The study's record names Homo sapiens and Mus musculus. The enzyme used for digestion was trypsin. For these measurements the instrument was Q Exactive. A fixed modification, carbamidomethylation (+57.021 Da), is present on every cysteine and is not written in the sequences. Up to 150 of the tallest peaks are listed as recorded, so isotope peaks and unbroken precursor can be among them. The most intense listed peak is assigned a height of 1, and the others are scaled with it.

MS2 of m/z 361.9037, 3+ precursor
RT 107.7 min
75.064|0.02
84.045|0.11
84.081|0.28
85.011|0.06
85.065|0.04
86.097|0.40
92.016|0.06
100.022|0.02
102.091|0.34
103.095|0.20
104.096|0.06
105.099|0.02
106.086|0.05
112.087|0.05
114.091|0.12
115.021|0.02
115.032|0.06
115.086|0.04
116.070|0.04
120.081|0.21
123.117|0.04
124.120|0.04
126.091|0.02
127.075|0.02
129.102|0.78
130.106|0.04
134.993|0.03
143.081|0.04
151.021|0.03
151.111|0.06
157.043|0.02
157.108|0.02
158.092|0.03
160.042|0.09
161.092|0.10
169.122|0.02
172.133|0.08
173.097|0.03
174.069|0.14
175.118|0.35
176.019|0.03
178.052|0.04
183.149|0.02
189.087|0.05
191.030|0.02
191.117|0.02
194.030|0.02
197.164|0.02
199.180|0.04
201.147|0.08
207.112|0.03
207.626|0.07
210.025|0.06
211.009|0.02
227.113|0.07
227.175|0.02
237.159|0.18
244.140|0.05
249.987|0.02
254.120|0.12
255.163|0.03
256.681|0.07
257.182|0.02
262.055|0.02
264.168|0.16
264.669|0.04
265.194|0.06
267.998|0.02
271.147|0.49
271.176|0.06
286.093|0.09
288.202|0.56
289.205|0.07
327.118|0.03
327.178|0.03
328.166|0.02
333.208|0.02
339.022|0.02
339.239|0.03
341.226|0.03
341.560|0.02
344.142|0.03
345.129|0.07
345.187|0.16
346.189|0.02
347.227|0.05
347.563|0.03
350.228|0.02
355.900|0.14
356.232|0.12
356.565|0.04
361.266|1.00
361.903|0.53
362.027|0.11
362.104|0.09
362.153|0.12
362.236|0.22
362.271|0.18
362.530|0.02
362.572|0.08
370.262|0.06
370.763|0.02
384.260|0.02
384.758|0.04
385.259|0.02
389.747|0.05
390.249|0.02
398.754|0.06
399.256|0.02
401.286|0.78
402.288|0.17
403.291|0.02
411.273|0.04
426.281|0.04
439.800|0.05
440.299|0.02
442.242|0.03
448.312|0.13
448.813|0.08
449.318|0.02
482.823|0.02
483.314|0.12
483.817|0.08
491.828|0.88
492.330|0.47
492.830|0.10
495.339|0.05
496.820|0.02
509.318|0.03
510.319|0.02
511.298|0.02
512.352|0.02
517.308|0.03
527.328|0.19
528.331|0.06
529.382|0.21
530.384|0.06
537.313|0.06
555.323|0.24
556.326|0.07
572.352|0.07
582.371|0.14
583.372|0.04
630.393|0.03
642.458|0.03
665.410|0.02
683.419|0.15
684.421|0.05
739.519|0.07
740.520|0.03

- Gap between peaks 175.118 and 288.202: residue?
  The distance between the peaks is 113.084, which fits the residue mass of leucine or isoleucine (L/I), 113.084.

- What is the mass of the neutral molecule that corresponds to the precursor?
  The m/z less the proton mass (1.00728), all multiplied by 3, is 1082.689 Da.

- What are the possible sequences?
  TSRPLKILR
Confidence: confident
Runners-up: nothing close

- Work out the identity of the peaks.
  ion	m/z
Imm-K-NH3	84.081
Imm-L/I	86.097
Imm-R-NH3	112.087
y1-H2O	157.108
y1-NH3	158.092
a2	161.092
b3++	173.097
y1	175.118
b2	189.087
internal-IL-CO	199.180
y3++	201.147
internal-IL	227.175
internal-SR	244.140
y4-NH3++	256.681
y4-NH3++ isotope	257.182
y4++	265.194
y2-NH3	271.176
y2	288.202
y2 isotope	289.205
b3-H2O	327.178
b6-H2O++	333.208
internal-PLK	339.239
b3	345.187
b3 isotope	346.189
prec-H2O+++	355.900
prec-H2O+++ isotope	356.232
prec-H2O+++ 2nd isotope	356.565
prec+++	361.903
y6++	370.262
y6++ isotope	370.763
y3-NH3	384.260
b7-H2O++	389.747
b7-H2O++ isotope	390.249
b7++	398.754
b7++ isotope	399.256
y3	401.286
y3 isotope	402.288
y3 2nd isotope	403.291
y7-NH3++	439.800
y7-NH3++ isotope	440.299
b4	442.242
y7++	448.312
y7++ isotope	448.813
y7++ 2nd isotope	449.318
y8-H2O++	482.823
y8-NH3++	483.314
y8-NH3++ isotope	483.817
y8++	491.828
y8++ isotope	492.330
y8++ 2nd isotope	492.830
internal-RPLK	495.339
y4-NH3	512.352
a5	527.328
a5 isotope	528.331
y4	529.382
y4 isotope	530.384
b5-H2O	537.313
b5	555.323
b5 isotope	556.326
y5	642.458
b6-H2O	665.410
b6	683.419
b6 isotope	684.421
y6	739.519
y6 isotope	740.520

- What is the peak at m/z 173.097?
  The annotation at m/z 173.097 is b3++, which stands for the first 3 residues (TSR), charge 2+.

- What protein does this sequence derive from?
  Clustered mitochondria protein homolog (CLUH, O75153, Homo sapiens), residues 524 to 532; the same sequence is also encoded elsewhere (other genes: 1).